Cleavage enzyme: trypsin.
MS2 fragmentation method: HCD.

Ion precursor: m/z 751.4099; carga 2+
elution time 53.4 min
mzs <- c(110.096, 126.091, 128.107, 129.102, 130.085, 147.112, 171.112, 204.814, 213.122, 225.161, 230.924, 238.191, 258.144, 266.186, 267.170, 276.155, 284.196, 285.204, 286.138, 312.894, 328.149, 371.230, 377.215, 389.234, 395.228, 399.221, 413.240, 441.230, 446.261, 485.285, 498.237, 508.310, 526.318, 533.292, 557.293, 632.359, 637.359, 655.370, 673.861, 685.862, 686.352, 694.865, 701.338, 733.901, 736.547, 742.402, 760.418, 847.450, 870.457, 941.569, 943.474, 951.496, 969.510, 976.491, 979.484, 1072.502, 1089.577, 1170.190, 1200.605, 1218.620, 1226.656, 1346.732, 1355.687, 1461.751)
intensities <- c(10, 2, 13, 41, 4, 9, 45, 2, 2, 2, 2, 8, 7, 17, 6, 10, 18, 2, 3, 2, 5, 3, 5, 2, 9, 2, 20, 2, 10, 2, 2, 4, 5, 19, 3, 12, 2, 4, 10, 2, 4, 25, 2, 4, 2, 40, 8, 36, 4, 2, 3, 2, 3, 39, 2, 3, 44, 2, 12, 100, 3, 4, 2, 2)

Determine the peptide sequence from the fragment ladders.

The precursor, m/z 751.4099 with charge state 2+, has neutral mass 1500.805 Da.

From a start of water plus a proton (19.018), the y ions read from the C-terminal end:
y1 147.112: +128.094 = K
y2 276.155: +129.043 = E
y3 389.234: +113.079 = L/I
y4 446.261: +57.027 = G
y5 533.292: +87.031 = S
y6 632.359: +99.067 = V
y7 760.418: +128.059 = Q
y8 847.450: +87.032 = S
y9 976.491: +129.041 = E
y10 1089.577: +113.086 = L/I
y11 1218.620: +129.043 = E
Beyond the last y ion, up to the whole peptide (MH+): 283.19 = a stretch that the mass alone does not identify

Starting from a proton (1.007), the b series reads from the N-terminus:
b 284.196: +283.189 = a stretch that the mass alone does not identify
b 413.240: +129.044 = E
b 526.318: +113.078 = L/I
b 655.370: +129.052 = E
b 742.402: +87.032 = S
b 870.457: +128.055 = Q
b 1226.656: +356.199 = a stretch that the mass alone does not identify
b 1355.687: +129.031 = E
Gap between the last b ion and the whole peptide (MH+, less water): 128.11 = K

The steps fix [283.189 Da]ELESQVSGLEK, where a mass stands for residues that they leave open. L stands for leucine or isoleucine, which have the same mass.

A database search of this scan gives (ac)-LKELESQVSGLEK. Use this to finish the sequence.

- (ac)-LK: calculated 283.190, observed 283.189
Whole peptide: calculated 1500.804 Da, measured 1500.805.

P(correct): 99%
Labelled peaks:
  147.112 y1
  276.155 y2
  389.234 y3
  446.261 y4
  533.292 y5
  632.359 y6
  760.418 y7
  847.450 y8
  976.491 y9
  1089.577 y10
  1218.620 y11
  673.861 y12 2+
  284.196 b2
  413.240 b3
  526.318 b4
  655.370 b5
  742.402 b6
  870.457 b7
  557.293 b10 2+
  1226.656 b11
  1355.687 b12
  129.102 y1-H2O
  130.085 y1-NH3
  258.144 y2-H2O
  371.230 y3-H2O
  1200.605 y11-H2O
  266.186 b2-H2O
  267.170 b2-NH3
  395.228 b3-H2O
  508.310 b4-H2O
  637.359 b5-H2O
  128.107 a1
  171.112 int GL